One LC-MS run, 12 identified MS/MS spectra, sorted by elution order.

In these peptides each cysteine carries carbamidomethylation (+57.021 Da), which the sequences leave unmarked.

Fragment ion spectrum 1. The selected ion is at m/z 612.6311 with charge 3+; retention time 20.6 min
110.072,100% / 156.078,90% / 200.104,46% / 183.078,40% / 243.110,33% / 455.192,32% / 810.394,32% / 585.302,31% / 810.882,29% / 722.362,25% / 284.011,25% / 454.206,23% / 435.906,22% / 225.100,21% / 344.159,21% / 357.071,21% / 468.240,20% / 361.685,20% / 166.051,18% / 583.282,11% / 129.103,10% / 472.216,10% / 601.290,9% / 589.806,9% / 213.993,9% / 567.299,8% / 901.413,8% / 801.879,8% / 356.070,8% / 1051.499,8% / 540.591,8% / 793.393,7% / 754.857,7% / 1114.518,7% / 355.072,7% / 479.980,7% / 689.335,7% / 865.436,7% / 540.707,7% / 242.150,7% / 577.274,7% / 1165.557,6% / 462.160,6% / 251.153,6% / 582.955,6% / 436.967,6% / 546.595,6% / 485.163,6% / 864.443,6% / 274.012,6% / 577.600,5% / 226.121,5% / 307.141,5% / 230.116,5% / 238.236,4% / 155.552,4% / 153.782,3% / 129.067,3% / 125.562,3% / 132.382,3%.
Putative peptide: AQQNTDKDAAAHLQTSH
Probability: 99%
Calculated mass: 1834.8558 Da
Protein match: Nuclear receptor-binding factor 2 (NRBF2, Q96F24)
Fragment ions:
| m/z | ion |
|---|---|
| 110.072 | imm. H |
| 156.078 | y1 |
| 183.078 | b2-NH3 |
| 200.104 | b2 |
| 225.100 | y2-H2O |
| 230.116 | internal QT |
| 242.150 | internal LQ |
| 243.110 | y2 |
| 251.153 | internal HL |
| 344.159 | y3 |
| 361.685 | y6 2+ |
| 454.206 | y4-H2O |
| 455.192 | y4-NH3 |
| 468.240 | y9 2+ |
| 472.216 | y4 |
| 567.299 | y5-H2O |
| 585.302 | y5 |
| 589.806 | y11 2+ |
| 689.335 | y13-NH3 2+ |
| 722.362 | y6 |
| 754.857 | y14 2+ |
| 793.393 | y7 |
| 864.443 | y8 |
| 901.413 | b8 |
| 1114.518 | b11 |

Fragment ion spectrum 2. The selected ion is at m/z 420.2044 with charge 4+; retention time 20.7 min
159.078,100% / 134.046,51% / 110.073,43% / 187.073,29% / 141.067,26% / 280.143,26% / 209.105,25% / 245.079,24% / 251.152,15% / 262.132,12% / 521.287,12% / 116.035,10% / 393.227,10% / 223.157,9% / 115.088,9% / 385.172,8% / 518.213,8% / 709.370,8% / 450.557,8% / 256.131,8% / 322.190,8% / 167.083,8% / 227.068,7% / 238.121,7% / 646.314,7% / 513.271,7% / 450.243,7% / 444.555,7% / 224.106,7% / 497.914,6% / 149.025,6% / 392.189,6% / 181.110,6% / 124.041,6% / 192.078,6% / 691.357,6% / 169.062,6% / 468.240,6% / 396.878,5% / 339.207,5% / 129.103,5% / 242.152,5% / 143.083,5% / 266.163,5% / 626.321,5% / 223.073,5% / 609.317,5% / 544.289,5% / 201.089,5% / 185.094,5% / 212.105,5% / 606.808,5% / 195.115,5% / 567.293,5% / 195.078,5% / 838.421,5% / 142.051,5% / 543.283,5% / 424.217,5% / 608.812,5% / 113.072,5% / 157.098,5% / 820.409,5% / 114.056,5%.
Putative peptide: DAAAHLQTSHKPSAED
Probability: 90%
Calculated mass: 1676.7754 Da
Protein match: Nuclear receptor-binding factor 2 (NRBF2, Q96F24)
Fragment ions:
| m/z | ion |
|---|---|
| 110.073 | imm. H |
| 115.088 | internal AA-CO |
| 116.035 | y1-H2O |
| 134.046 | y1 |
| 143.083 | internal AA |
| 157.098 | internal PS-CO |
| 159.078 | a2 |
| 167.083 | internal PS-H2O |
| 169.062 | b2-H2O |
| 181.110 | internal AH-CO |
| 185.094 | internal PS |
| 187.073 | b2 |
| 201.089 | internal AE |
| 209.105 | internal AH |
| 223.157 | internal HL-CO |
| 238.121 | internal PSA-H2O |
| 242.152 | internal LQ |
| 245.079 | y2-H2O |
| 251.152 | internal HL |
| 256.131 | internal PSA |
| 266.163 | internal HK |
| 280.143 | internal AAH |
| 322.190 | internal AHL |
| 385.172 | internal PSAE |
| 392.189 | y7 2+ |
| 393.227 | internal AAHL |
| 450.557 | y12 3+ |
| 497.914 | y14 3+ |
| 518.213 | y5 |
| 646.314 | y6 |

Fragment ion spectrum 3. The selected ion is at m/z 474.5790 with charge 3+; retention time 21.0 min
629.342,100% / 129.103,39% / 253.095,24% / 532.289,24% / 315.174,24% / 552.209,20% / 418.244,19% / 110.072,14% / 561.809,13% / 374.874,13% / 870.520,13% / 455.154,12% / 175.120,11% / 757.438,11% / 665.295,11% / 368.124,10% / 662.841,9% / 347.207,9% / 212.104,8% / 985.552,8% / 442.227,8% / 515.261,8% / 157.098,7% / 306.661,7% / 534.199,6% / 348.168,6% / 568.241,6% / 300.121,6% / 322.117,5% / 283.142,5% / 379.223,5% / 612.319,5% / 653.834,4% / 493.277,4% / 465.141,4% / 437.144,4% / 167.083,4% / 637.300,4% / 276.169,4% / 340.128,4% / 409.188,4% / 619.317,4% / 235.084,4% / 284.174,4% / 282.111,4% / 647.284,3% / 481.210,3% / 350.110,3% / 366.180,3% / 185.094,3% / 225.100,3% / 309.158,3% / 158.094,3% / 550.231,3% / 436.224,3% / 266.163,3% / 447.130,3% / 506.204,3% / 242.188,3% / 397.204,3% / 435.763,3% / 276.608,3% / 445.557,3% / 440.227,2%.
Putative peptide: PSDHDLKPNAATR
Probability: 99%
Calculated mass: 1420.7059 Da
Protein match: Phosphatidylinositol 3-kinase catalytic subunit type 3 (PIK3C3, Q8NEB9)
Fragment ions:
| m/z | ion |
|---|---|
| 110.072 | imm. H |
| 157.098 | a2 |
| 158.094 | y1-NH3 |
| 167.083 | b2-H2O |
| 175.120 | y1 |
| 185.094 | b2 |
| 212.104 | internal PN |
| 225.100 | internal DH-CO |
| 242.188 | internal LK |
| 253.095 | internal DH |
| 276.169 | y2 |
| 276.608 | b5 2+ |
| 282.111 | b3-H2O |
| 283.142 | internal PNA |
| 300.121 | b3 |
| 306.661 | y6-NH3 2+ |
| 315.174 | y6 2+ |
| 322.117 | internal SDH-H2O |
| 340.128 | internal SDH |
| 347.207 | y3 |
| 366.180 | internal HDL |
| 368.124 | internal DHD |
| 374.874 | y10 3+ |
| 379.223 | y7 2+ |
| 418.244 | y4 |
| 435.763 | y8 2+ |
| 442.227 | y12 3+ |
| 455.154 | internal SDHD |
| 481.210 | internal DHDL |
| 493.277 | y9 2+ |
| 515.261 | y5-NH3 |
| 532.289 | y5 |
| 534.199 | b5-H2O |
| 552.209 | b5 |
| 561.809 | y10 2+ |
| 612.319 | y6-NH3 |
| 619.317 | y11 2+ |
| 629.342 | y6 |
| 637.300 | a6 |
| 647.284 | b6-H2O |
| 653.834 | y12-H2O 2+ |
| 662.841 | y12 2+ |
| 665.295 | b6 |
| 757.438 | y7 |
| 870.520 | y8 |
| 985.552 | y9 |

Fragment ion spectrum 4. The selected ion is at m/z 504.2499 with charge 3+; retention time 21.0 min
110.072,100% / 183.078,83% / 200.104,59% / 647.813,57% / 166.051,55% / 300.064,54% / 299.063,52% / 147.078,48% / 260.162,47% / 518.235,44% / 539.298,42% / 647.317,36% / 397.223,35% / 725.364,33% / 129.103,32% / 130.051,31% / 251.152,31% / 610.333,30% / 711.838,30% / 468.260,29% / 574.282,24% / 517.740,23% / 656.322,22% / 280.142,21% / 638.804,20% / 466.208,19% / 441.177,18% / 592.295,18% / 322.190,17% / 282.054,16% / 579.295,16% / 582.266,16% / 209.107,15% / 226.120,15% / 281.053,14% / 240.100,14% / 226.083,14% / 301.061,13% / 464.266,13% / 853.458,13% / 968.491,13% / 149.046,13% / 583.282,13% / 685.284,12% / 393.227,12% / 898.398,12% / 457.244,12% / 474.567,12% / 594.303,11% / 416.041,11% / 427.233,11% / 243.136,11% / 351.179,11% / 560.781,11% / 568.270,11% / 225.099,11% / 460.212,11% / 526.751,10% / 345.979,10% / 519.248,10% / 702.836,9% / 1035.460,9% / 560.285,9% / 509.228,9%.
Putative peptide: AQQNTDKDAAAHLQ
Probability: 99%
Calculated mass: 1509.7172 Da
Protein match: Nuclear receptor-binding factor 2 (NRBF2, Q96F24)
Fragment ions:
| m/z | ion |
|---|---|
| 110.072 | imm. H |
| 130.051 | y1-NH3 |
| 147.078 | y1 |
| 183.078 | b2-NH3 |
| 200.104 | b2 |
| 209.107 | internal AH |
| 226.120 | y4-NH3 2+ |
| 243.136 | y2-NH3 |
| 251.152 | internal HL |
| 260.162 | y2 |
| 280.142 | internal AAH |
| 322.190 | internal AHL |
| 351.179 | internal AAAH |
| 393.227 | internal AAHL |
| 397.223 | y3 |
| 427.233 | y8 2+ |
| 468.260 | y4 |
| 539.298 | y5 |
| 592.295 | y11 2+ |
| 610.333 | y6 |
| 647.317 | y12-H2O 2+ |
| 647.813 | y12-NH3 2+ |
| 656.322 | y12 2+ |
| 711.838 | y13-NH3 2+ |
| 725.364 | y7 |
| 853.458 | y8 |
| 968.491 | y9 |

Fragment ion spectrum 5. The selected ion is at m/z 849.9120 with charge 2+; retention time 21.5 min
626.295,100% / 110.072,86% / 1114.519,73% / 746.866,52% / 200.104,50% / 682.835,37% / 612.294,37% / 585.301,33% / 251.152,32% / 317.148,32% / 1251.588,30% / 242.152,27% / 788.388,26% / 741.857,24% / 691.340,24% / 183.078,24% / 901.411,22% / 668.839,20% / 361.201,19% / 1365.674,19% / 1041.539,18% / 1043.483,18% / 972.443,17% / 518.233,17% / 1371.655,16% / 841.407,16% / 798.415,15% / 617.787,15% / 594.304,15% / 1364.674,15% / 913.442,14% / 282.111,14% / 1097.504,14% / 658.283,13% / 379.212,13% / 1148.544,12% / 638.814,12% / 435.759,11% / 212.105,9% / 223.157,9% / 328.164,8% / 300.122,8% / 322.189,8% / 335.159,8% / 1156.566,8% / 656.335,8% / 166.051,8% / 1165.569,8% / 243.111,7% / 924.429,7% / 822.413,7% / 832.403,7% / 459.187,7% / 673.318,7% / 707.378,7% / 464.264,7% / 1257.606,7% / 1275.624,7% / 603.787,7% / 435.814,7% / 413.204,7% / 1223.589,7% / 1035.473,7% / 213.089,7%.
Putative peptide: AQQNTDKDAAAHLQTS
Probability: 99%
Calculated mass: 1697.7969 Da
Protein match: Nuclear receptor-binding factor 2 (NRBF2, Q96F24)
Fragment ions:
| m/z | ion |
|---|---|
| 110.072 | imm. H |
| 183.078 | b2-NH3 |
| 200.104 | b2 |
| 223.157 | internal HL-CO |
| 242.152 | internal LQ |
| 243.111 | internal QN |
| 251.152 | internal HL |
| 317.148 | y3-H2O |
| 322.189 | internal AHL |
| 328.164 | b3 |
| 335.159 | y3 |
| 379.212 | internal HLQ |
| 459.187 | internal QNTD |
| 585.301 | y5 |
| 617.787 | b12-NH3 2+ |
| 626.295 | b12 2+ |
| 656.335 | y6 |
| 658.283 | b6 |
| 682.835 | b13 2+ |
| 741.857 | y14-NH3 2+ |
| 746.866 | b14 2+ |
| 788.388 | b15-H2O 2+ |
| 798.415 | y8 |
| 841.407 | parent-NH3 2+ |
| 901.411 | b8 |
| 913.442 | y9 |
| 972.443 | b9 |
| 1041.539 | y10 |
| 1043.483 | b10 |
| 1097.504 | b11-NH3 |
| 1114.519 | b11 |
| 1156.566 | y11 |
| 1223.589 | a12 |
| 1251.588 | b12 |
| 1257.606 | y12 |
| 1364.674 | b13 |
| 1365.674 | b13 M+1 |
| 1371.655 | y13 |

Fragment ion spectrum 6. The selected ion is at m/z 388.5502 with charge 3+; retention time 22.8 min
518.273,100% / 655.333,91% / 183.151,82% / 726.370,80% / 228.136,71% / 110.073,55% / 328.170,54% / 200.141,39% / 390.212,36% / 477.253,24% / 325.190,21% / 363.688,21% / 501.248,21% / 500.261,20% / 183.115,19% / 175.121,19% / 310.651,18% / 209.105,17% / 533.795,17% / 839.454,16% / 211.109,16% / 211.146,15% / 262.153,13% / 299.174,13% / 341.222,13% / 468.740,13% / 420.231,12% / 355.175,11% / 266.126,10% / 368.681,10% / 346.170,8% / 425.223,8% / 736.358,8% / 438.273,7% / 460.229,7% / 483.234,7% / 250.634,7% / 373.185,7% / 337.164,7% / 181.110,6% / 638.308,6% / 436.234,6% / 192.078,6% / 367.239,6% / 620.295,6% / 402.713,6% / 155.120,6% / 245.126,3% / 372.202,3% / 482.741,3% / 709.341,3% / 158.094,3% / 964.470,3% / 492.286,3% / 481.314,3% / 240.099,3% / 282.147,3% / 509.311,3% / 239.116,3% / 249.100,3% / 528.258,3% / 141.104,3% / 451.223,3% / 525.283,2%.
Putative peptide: PLNLAHQQSR
Probability: 99%
Calculated mass: 1162.6207 Da
Protein match: Nuclear receptor-binding factor 2 (NRBF2, Q96F24)
Fragment ions:
| m/z | ion |
|---|---|
| 110.073 | imm. H |
| 158.094 | y1-NH3 |
| 175.121 | y1 |
| 181.110 | internal AH-CO |
| 183.151 | a2 |
| 200.141 | internal LN-CO |
| 209.105 | internal AH |
| 211.146 | b2 |
| 228.136 | internal LN |
| 245.126 | y2-NH3 |
| 250.634 | y4-H2O 2+ |
| 262.153 | y2 |
| 266.126 | internal HQ |
| 299.174 | internal NLA |
| 325.190 | b3 |
| 328.170 | y5 2+ |
| 337.164 | internal AHQ |
| 341.222 | internal LNL |
| 355.175 | y6-NH3 2+ |
| 363.688 | y6 2+ |
| 372.202 | y3-H2O |
| 373.185 | y3-NH3 |
| 390.212 | y3 |
| 420.231 | y7 2+ |
| 436.234 | internal NLAH |
| 438.273 | b4 |
| 468.740 | y8-NH3 2+ |
| 477.253 | y8 2+ |
| 481.314 | a5 |
| 492.286 | b5-NH3 |
| 500.261 | y4-H2O |
| 501.248 | y4-NH3 |
| 509.311 | b5 |
| 518.273 | y4 |
| 525.283 | y9-NH3 2+ |
| 533.795 | y9 2+ |
| 638.308 | y5-NH3 |
| 655.333 | y5 |
| 709.341 | y6-NH3 |
| 726.370 | y6 |
| 839.454 | y7 |

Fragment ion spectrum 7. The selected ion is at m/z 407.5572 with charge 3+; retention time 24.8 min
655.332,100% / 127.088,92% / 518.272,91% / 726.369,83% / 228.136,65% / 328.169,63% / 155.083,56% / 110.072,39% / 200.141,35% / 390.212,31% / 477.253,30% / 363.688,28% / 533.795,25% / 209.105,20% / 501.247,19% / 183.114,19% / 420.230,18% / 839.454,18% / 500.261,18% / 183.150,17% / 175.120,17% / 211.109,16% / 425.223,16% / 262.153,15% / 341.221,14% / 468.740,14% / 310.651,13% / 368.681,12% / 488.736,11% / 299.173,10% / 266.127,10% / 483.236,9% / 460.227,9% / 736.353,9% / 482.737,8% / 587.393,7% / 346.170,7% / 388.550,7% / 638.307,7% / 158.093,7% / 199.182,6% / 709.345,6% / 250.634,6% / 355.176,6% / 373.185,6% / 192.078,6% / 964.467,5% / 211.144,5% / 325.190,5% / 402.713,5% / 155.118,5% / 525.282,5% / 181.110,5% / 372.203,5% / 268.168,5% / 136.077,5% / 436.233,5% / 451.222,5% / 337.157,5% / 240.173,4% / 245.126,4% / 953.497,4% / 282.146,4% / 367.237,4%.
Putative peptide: GPLNLAHQQSR
Probability: 99%
Calculated mass: 1219.6422 Da
Protein match: Nuclear receptor-binding factor 2 (NRBF2, Q96F24)
Fragment ions:
| m/z | ion |
|---|---|
| 110.072 | imm. H |
| 127.088 | a2 |
| 155.083 | b2 |
| 158.093 | y1-NH3 |
| 175.120 | y1 |
| 181.110 | internal AH-CO |
| 183.150 | internal PL-CO |
| 200.141 | internal LN-CO |
| 209.105 | internal AH |
| 211.144 | internal PL |
| 228.136 | internal LN |
| 240.173 | a3 |
| 245.126 | y2-NH3 |
| 250.634 | y4-H2O 2+ |
| 262.153 | y2 |
| 266.127 | internal HQ |
| 268.168 | b3 |
| 299.173 | internal NLA |
| 325.190 | internal PLN |
| 328.169 | y5 2+ |
| 341.221 | internal LNL |
| 355.176 | y6-NH3 2+ |
| 363.688 | y6 2+ |
| 372.203 | y3-H2O |
| 373.185 | y3-NH3 |
| 388.550 | y10 3+ |
| 390.212 | y3 |
| 420.230 | y7 2+ |
| 436.233 | internal NLAH |
| 468.740 | y8-NH3 2+ |
| 477.253 | y8 2+ |
| 500.261 | y4-H2O |
| 501.247 | y4-NH3 |
| 518.272 | y4 |
| 525.282 | y9-NH3 2+ |
| 533.795 | y9 2+ |
| 638.307 | y5-NH3 |
| 655.332 | y5 |
| 709.345 | y6-NH3 |
| 726.369 | y6 |
| 839.454 | y7 |
| 953.497 | y8 |

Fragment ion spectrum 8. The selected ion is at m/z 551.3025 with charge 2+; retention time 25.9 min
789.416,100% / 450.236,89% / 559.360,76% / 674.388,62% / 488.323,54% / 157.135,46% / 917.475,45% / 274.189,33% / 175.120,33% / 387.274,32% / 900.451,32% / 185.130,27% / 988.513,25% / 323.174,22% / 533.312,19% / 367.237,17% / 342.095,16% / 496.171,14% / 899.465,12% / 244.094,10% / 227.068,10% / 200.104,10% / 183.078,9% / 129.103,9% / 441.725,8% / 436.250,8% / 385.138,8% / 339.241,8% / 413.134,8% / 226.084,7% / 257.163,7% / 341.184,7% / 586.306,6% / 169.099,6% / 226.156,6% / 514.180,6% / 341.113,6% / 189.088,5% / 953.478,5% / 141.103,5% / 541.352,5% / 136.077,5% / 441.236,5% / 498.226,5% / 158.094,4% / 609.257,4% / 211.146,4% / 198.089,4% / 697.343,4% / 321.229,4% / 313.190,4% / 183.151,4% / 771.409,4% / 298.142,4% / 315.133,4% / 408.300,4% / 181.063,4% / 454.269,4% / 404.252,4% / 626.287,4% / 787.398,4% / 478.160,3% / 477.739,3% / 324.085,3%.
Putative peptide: LAQDDATIVR
Probability: 99%
Calculated mass: 1100.5826 Da
Protein match: Phosphoinositide 3-kinase regulatory subunit 4 (PIK3R4, Q99570)
Fragment ions:
| m/z | ion |
|---|---|
| 157.135 | a2 |
| 158.094 | y1-NH3 |
| 175.120 | y1 |
| 185.130 | b2 |
| 200.104 | internal AQ |
| 244.094 | internal QD |
| 257.163 | y2-NH3 |
| 274.189 | y2 |
| 313.190 | b3 |
| 315.133 | internal AQD |
| 387.274 | y3 |
| 450.236 | y8-H2O 2+ |
| 488.323 | y4 |
| 541.352 | y5-H2O |
| 559.360 | y5 |
| 674.388 | y6 |
| 771.409 | y7-H2O |
| 789.416 | y7 |
| 899.465 | y8-H2O |
| 900.451 | y8-NH3 |
| 917.475 | y8 |
| 988.513 | y9 |

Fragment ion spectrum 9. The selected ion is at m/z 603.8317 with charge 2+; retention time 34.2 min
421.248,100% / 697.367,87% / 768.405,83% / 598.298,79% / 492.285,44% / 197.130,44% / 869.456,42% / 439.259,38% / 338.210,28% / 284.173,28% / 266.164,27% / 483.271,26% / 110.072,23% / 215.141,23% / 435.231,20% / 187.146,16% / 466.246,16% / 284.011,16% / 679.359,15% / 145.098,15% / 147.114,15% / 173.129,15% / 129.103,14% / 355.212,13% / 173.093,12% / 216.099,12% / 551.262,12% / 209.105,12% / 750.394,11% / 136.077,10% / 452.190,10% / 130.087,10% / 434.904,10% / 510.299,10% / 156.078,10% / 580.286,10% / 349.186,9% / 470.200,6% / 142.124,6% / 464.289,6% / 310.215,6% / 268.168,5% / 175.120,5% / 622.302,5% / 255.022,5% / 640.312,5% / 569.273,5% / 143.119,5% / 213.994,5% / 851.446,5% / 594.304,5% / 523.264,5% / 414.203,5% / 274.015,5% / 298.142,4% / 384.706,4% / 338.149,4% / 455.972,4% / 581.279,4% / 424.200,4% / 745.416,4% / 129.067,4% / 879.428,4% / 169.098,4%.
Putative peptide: [Gln->pyro-Glu]-QILTAVDQAHK
Probability: 99%
Calculated mass: 1205.6404 Da
Protein match: Phosphoinositide 3-kinase regulatory subunit 4 (PIK3R4, Q99570)
Fragment ions:
| m/z | ion |
|---|---|
| 110.072 | imm. H |
| 129.103 | y1-H2O |
| 130.087 | y1-NH3 |
| 145.098 | internal TA-CO |
| 147.114 | y1 |
| 173.093 | internal TA |
| 187.146 | internal LT-CO |
| 197.130 | a2 |
| 209.105 | internal AH |
| 215.141 | internal LT |
| 266.164 | y2-H2O |
| 284.173 | y2 |
| 310.215 | a3 |
| 338.210 | b3 |
| 349.186 | y6 2+ |
| 355.212 | y3 |
| 384.706 | y7 2+ |
| 414.203 | internal AVDQ |
| 421.248 | b4-H2O |
| 435.231 | y8 2+ |
| 439.259 | b4 |
| 452.190 | internal DQAH |
| 466.246 | y4-NH3 |
| 483.271 | y4 |
| 492.285 | b5-H2O |
| 510.299 | b5 |
| 580.286 | y5-H2O |
| 598.298 | y5 |
| 679.359 | y6-H2O |
| 697.367 | y6 |
| 750.394 | y7-H2O |
| 768.405 | y7 |
| 851.446 | y8-H2O |
| 869.456 | y8 |

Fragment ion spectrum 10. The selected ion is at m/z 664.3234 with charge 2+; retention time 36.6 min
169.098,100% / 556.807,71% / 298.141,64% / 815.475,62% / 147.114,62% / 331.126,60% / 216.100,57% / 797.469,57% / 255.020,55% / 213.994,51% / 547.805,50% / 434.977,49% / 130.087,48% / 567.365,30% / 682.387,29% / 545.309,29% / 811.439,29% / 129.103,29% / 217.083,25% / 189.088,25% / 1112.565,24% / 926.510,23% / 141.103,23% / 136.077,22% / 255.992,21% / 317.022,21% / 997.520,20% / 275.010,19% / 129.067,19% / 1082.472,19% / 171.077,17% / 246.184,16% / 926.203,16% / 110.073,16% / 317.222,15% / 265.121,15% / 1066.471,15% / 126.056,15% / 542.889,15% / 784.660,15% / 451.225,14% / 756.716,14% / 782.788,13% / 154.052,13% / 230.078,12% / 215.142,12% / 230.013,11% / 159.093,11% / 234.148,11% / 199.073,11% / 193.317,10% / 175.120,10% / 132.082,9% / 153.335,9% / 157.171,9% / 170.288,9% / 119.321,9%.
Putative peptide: TNN[Deamidated]WEDHLAVK
Probability: 90%
Competing matches: TN[Deamidated]NWEDHLAVK (10%)
Calculated mass: 1326.6204 Da
Protein match: Putative heat shock protein HSP 90-alpha A5 (HSP90AA5P, Q58FG0)
Fragment ions under the best match:
| m/z | ion |
|---|---|
| 110.073 | imm. H |
| 129.103 | y1-H2O |
| 130.087 | y1-NH3 |
| 147.114 | y1 |
| 159.093 | imm. W |
| 199.073 | b2-NH3 |
| 216.100 | b2 |
| 246.184 | y2 |
| 317.222 | y3 |
| 331.126 | b3 |
| 567.365 | y5 |
| 682.387 | y6 |
| 811.439 | y7 |
| 997.520 | y8 |
| 1082.472 | b9 |

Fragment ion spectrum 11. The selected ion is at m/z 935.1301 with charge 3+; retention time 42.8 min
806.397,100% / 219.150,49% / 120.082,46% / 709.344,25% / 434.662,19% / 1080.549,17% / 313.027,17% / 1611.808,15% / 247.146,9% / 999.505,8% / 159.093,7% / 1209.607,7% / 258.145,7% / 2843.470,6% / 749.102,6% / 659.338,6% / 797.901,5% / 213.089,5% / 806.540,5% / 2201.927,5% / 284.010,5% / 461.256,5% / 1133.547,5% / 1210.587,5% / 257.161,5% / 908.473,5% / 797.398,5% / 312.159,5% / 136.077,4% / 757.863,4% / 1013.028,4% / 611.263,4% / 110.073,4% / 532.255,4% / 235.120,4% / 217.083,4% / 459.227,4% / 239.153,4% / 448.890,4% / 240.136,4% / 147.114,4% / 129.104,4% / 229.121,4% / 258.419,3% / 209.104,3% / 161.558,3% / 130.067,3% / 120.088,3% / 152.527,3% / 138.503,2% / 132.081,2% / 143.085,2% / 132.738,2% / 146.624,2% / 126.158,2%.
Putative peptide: FVETSELWSLPPHAETATASSTWQK
Probability: 90%
Calculated mass: 2802.3501 Da
Protein match: Nuclear receptor-binding factor 2 (NRBF2, Q96F24)
Fragment ions:
| m/z | ion |
|---|---|
| 110.073 | imm. H |
| 120.082 | imm. F |
| 129.104 | y1-H2O |
| 147.114 | y1 |
| 159.093 | imm. W |
| 209.104 | internal HA |
| 217.083 | internal SE |
| 219.150 | a2 |
| 229.121 | internal VE |
| 235.120 | internal PH |
| 247.146 | b2 |
| 257.161 | y2-H2O |
| 258.145 | y2-NH3 |
| 459.227 | b4-H2O |
| 461.256 | y3 |
| 532.255 | y10-NH3 2+ |
| 709.344 | y13 2+ |
| 757.863 | y14 2+ |
| 797.398 | y15-H2O 2+ |
| 797.901 | b14 2+ |
| 806.397 | b7 |
| 999.505 | y18 2+ |
| 1080.549 | y10 |
| 1209.607 | y11 |
| 1611.808 | y15 |

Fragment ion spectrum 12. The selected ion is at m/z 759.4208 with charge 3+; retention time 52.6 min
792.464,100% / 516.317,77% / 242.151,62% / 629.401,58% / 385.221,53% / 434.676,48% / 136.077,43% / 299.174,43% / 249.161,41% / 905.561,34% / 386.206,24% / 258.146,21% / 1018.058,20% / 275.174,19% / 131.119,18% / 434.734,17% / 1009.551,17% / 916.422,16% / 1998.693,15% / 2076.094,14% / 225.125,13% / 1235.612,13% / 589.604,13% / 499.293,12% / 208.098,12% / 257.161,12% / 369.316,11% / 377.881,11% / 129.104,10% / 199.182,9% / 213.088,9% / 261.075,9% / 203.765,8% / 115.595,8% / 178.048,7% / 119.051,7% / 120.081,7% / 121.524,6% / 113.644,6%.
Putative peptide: IQGIFDRDPDTLLYLLQQK
Probability: 90%
Calculated mass: 2275.2212 Da
Protein match: Nuclear receptor-binding factor 2 (NRBF2, Q96F24)
Fragment ions:
| m/z | ion |
|---|---|
| 120.081 | imm. F |
| 129.104 | y1-H2O |
| 136.077 | imm. Y |
| 213.088 | internal DP |
| 225.125 | b2-NH3 |
| 242.151 | b2 |
| 257.161 | y2-H2O |
| 258.146 | y2-NH3 |
| 275.174 | y2 |
| 299.174 | b3 |
| 385.221 | y3-H2O |
| 386.206 | y3-NH3 |
| 499.293 | y4-NH3 |
| 516.317 | y4 |
| 629.401 | y5 |
| 792.464 | y6 |
| 905.561 | y7 |
| 1009.551 | y17-NH3 2+ |
| 1018.058 | y17 2+ |

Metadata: Source organism: Homo sapiens. These are HCD spectra.